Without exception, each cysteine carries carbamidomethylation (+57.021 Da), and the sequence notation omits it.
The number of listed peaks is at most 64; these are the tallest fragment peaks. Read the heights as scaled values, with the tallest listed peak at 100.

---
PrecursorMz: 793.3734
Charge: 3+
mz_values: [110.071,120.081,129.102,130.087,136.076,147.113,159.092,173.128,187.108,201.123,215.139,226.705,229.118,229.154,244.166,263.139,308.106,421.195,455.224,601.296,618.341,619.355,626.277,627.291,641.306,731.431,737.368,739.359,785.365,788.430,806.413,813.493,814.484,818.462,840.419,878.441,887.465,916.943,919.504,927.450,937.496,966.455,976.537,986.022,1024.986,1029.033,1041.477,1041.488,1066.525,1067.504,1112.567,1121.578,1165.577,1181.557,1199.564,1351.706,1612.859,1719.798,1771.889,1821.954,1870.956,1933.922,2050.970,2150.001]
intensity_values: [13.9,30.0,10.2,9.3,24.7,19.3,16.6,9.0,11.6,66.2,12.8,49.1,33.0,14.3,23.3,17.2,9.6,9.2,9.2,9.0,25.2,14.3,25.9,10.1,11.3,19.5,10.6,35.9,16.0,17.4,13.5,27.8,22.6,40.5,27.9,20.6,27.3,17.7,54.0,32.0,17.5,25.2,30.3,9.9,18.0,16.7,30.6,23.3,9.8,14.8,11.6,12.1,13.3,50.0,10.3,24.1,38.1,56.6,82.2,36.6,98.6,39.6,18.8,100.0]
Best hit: DLTDTLMDNMSSLTSLSVSTPK, carrying a sodium ion in place of a proton (+21.982 Da) at an undetermined site
Probability: 90%
Protein: SCY1-like protein 2 (SCYL2, Q6P3W7)
Protein positions: 718-739
Protein's organism: Homo sapiens
Precursor neutral mass: 2377.098 Da
Marked peaks: y1 at 147.113, y2 at 244.166, y6 at 618.341, y7 at 731.431, y8 at 818.462, y9 at 919.504, y16 at 1719.798, y17^2 at 916.943, y18 at 1933.922, y19^2 at 1024.986, y20 at 2150.001, b2 at 229.118, y1-H2O at 129.102, y1-NH3 at 130.087, a2 at 201.123

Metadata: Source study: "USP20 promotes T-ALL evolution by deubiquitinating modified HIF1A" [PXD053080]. Source organism: Homo sapiens. Recorded for this sample: material: cell lysate immunoprecipitate; genotype: USP20-Flag overexpression; treatment: anti-Flag (USP20-Flag) pull-down. Protein cleavage by trypsin. Which instrument? Orbitrap Exploris 480. Fragment m/z values are singly charged equivalents where a charge could be assigned, and as recorded otherwise.